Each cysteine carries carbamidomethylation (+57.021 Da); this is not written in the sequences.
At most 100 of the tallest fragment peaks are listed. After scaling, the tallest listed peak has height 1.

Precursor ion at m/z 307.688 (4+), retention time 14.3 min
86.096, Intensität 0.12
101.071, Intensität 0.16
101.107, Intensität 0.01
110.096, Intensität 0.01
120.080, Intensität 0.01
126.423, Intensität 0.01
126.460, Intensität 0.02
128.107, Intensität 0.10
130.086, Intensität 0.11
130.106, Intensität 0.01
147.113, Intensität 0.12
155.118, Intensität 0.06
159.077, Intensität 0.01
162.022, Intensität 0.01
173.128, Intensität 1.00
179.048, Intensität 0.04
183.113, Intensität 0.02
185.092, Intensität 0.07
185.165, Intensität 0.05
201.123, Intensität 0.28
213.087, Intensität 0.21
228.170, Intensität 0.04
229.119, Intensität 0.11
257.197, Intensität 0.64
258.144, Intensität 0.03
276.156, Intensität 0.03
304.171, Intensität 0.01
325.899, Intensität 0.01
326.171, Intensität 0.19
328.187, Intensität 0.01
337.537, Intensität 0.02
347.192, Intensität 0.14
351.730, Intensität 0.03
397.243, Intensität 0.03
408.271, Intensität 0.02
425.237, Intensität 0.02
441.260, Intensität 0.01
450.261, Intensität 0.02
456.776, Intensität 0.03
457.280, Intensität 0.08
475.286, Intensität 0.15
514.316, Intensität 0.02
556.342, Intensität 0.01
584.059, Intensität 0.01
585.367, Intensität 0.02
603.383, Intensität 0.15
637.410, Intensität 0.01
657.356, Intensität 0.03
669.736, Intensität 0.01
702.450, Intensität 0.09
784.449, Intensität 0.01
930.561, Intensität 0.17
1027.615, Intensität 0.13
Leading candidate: TVPDLVKKAEK
Confidence: 99%
Modifications: none
Formula: C55H98N14O17
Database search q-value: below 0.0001
Protein: Phosphoglycerate kinase (SMACR_03048, A0A8S8ZW14)
Protein positions: 265-275
Protein's organism: Sordaria macrospora
Order not fixed by the main ion series: T1-V2
Explained peaks:
86.10  imm. L/I
101.11  imm. K
130.09  y1-NH3
147.11  y1
173.13  a2
183.11  b2-H2O
185.09  int PD-CO
201.12  b2
213.09  int PD
228.17  int VK
229.12  int DL
257.20  int KK
258.14  y2-H2O
276.16  y2
326.17  int PDL
328.19  int DLV
347.19  y3
351.73  y6²⁺
408.27  y7²⁺
425.24  int VPDL
456.78  y8-H2O²⁺
457.28  y4-H2O
475.29  y4
585.37  y5-H2O
603.38  y5
702.45  y6
930.56  y8
1027.62  y9

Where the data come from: Sampled organism(s): Sordaria macrospora. Sample details: strain: R19027 (wild type); genotype: wild type; genome: PRJNA391581; material: mycelium; time: 7 days; medium: BMM liquid medium; method: trypsin digestion, pH 8. The protease used was trypsin.